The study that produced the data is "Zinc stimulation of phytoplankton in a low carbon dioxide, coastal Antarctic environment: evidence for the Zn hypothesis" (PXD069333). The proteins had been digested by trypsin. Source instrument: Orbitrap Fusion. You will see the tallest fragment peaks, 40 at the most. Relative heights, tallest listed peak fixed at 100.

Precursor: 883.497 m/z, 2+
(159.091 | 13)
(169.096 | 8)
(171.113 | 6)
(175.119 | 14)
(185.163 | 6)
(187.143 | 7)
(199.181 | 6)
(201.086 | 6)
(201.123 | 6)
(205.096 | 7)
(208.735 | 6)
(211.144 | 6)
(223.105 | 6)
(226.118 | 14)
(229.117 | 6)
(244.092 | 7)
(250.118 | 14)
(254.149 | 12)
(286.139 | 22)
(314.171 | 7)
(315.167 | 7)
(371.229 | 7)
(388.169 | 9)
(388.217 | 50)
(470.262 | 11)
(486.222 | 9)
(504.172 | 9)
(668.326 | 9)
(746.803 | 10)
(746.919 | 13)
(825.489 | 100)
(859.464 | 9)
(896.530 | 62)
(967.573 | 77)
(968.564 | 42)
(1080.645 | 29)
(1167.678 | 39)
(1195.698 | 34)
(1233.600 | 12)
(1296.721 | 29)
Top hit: GIDLAESLAAPAAAAAVVR
Probability correct: 0.99
Runners-up: -
Mods: none; Formula: C77H132N22O25; Explained intensity: 58%; Bond coverage: 9 of 18; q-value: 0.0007
Fragment assignments:
825.489  y(9)+
967.573  y(11)+
896.530  y(10)+
1167.678  y(13)+
1080.645  y(12)+
1296.721  y(14)+
286.139  b(3)+
175.119  y(1)+
470.262  b(5)+
668.326  b(7)-H2O+
169.096  internal-AP
314.171  internal-LAE
229.117  internal-ID
201.086  internal-AE
201.123  internal-SL
171.113  b(2)+